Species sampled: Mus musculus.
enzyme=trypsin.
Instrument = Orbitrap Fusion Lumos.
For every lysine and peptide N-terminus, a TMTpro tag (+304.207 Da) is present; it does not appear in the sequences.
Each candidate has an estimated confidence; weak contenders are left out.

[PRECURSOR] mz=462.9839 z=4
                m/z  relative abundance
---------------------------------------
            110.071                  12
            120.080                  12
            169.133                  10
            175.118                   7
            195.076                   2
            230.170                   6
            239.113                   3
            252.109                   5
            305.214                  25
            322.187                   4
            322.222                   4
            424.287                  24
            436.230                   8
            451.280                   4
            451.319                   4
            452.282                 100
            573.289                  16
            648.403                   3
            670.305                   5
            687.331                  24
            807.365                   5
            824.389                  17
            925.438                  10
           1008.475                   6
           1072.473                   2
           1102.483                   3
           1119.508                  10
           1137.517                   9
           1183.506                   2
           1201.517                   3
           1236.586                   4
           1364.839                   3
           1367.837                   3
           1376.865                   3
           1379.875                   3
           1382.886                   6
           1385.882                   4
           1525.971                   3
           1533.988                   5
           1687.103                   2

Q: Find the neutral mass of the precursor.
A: It comes to 1847.906 Da, via (m/z − 1.00728) × 4.

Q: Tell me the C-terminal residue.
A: Arginine (R).

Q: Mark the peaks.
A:
y1: 175.118
y2: 322.187
y3: 436.230
y4: 573.289
y5: 687.331
y6: 824.389
y7: 925.438
y8: 1072.473
y9: 1201.517
b1: 452.282
b3: 648.403
y5-17: 670.305
y6-17: 807.365
y8-64: 1008.475
y9-64: 1137.517
y9-18: 1183.506
y10-64: 1236.586
a1: 424.287
internal TH: 239.113
internal HN: 252.109
H immonium: 110.071
F immonium: 120.080
intact tag: 305.214

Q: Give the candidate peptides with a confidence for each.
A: FPVEM[+15.9949]THNHNFR (99%)